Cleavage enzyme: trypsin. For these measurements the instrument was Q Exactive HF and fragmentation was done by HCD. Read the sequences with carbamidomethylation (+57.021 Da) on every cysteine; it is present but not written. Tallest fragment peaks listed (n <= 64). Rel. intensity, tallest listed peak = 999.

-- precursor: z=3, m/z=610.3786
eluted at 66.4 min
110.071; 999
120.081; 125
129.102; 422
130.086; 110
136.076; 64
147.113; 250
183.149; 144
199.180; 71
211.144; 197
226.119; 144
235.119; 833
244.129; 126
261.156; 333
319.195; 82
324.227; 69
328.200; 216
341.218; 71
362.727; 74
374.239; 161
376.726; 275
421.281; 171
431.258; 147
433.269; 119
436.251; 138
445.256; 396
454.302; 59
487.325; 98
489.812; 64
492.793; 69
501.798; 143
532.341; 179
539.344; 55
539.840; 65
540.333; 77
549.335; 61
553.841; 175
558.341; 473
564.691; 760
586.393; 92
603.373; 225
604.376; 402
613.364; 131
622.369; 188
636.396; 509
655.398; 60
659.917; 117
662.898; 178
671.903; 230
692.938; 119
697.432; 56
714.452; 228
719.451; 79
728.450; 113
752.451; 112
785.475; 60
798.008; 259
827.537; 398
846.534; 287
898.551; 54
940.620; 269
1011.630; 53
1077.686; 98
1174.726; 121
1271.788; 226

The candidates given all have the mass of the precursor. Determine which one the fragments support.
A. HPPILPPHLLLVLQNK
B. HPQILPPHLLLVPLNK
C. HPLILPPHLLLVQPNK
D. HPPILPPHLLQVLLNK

D fits best. Series b and y, matched ions: 21 for A, 7 for B, 5 for C and 27 for D.

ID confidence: 99%
Explained peaks:
m/z 147.113: y(1)
m/z 261.156: y(2)
m/z 374.239: y(3)
m/z 487.325: y(4)
m/z 586.393: y(5)
m/z 714.452: y(6)
m/z 827.537: y(7)
m/z 940.620: y(8)
m/z 1077.686: y(9)
m/z 539.344: y(9)^2+
m/z 1174.726: y(10)
m/z 1271.788: y(11)
m/z 636.396: y(11)^2+
m/z 692.938: y(12)^2+
m/z 798.008: y(14)^2+
m/z 532.341: y(14)^3+
m/z 846.534: y(15)^2+
m/z 564.691: y(15)^3+
m/z 235.119: b(2)
m/z 445.256: b(4)
m/z 558.341: b(5)
m/z 655.398: b(6)
m/z 328.200: b(6)^2+
m/z 752.451: b(7)
m/z 376.726: b(7)^2+
m/z 501.798: b(9)^2+
m/z 622.369: b(11)^2+
m/z 671.903: b(12)^2+
m/z 728.450: b(13)^2+
m/z 129.102: y(1)-18
m/z 130.086: y(1)-17
m/z 244.129: y(2)-17
m/z 697.432: y(6)-17
m/z 540.333: b(5)-18
m/z 319.195: b(6)-18^2+
m/z 436.251: b(8)-18^2+
m/z 492.793: b(9)-18^2+
m/z 549.335: b(10)-18^2+
m/z 613.364: b(11)-18^2+
m/z 662.898: b(12)-18^2+
m/z 604.376: p-18^3+
m/z 183.149: int. PI-28
m/z 211.144: int. PI
m/z 324.227: int. PIL
m/z 341.218: int. LQV
m/z 421.281: int. PPIL
m/z 454.302: int. LLQV
m/z 110.071: imm. H